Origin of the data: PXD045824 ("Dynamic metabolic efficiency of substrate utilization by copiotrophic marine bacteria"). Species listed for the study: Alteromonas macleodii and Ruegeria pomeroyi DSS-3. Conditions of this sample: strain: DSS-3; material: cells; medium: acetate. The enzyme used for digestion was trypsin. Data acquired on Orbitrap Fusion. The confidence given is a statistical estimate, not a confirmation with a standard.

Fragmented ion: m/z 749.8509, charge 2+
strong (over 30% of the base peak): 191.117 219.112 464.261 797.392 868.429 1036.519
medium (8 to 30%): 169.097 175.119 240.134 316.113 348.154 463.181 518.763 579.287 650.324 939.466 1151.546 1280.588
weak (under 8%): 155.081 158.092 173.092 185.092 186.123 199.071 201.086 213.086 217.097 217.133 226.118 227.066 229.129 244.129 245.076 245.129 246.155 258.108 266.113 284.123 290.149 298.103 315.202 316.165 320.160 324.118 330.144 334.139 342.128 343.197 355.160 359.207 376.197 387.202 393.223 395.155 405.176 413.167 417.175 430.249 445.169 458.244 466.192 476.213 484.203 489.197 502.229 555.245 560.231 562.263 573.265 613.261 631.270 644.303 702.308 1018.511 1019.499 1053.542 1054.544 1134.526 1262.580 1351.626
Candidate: FAEDPAAFADAFAR - 99%
Modifications: none
Calculated monoisotopic mass: 1497.6888 Da
Matched intensity: 92%
Cleavages seen: 13 of 13
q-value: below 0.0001
From protein: Catalase-peroxidase (katG, Q5LLG6)
Residues: 395-408
Protein's organism: Ruegeria pomeroyi
Observed mass: 1497.687 Da
Order not shown by the fragments: none
Fragment annotation: 158.092 = y1-NH3, 169.097 = int PA, 173.092 = int AE-CO, 175.119 = y1, 185.092 = int DP-CO, 191.117 = a2, 201.086 = int AE, 213.086 = int DP, 219.112 = b2, 227.066 = int ED-H2O, 229.129 = y2-NH3, 240.134 = int PAA, 245.076 = int ED, 246.155 = y2, 258.108 = int ADA, 284.123 = int DPA, 290.149 = int AAF, 298.103 = int AED-H2O, 316.113 = int AED, 320.160 = a3, 324.118 = int EDP-H2O, 330.144 = b3-H2O, 334.139 = int FAD, 342.128 = int EDP, 348.154 = b3, 355.160 = int DPAA, 376.197 = y3-NH3, 387.202 = int PAAF, 393.223 = y3, 405.176 = int AFAD, 413.167 = int AEDP, 445.169 = b4-H2O, 463.181 = b4, 464.261 = y4, 518.763 = y10²⁺, 560.231 = b5, 562.263 = y5-NH3, 573.265 = int PAAFAD, 579.287 = y5, 613.261 = b6-H2O, 631.270 = b6, 650.324 = y6, 702.308 = b7, 797.392 = y7, 868.429 = y8, 939.466 = y9, 1018.511 = y10-H2O, 1019.499 = y10-NH3, 1036.519 = y10, 1134.526 = y11-NH3, 1151.546 = y11, 1262.580 = y12-H2O, 1280.588 = y12, 1351.626 = y13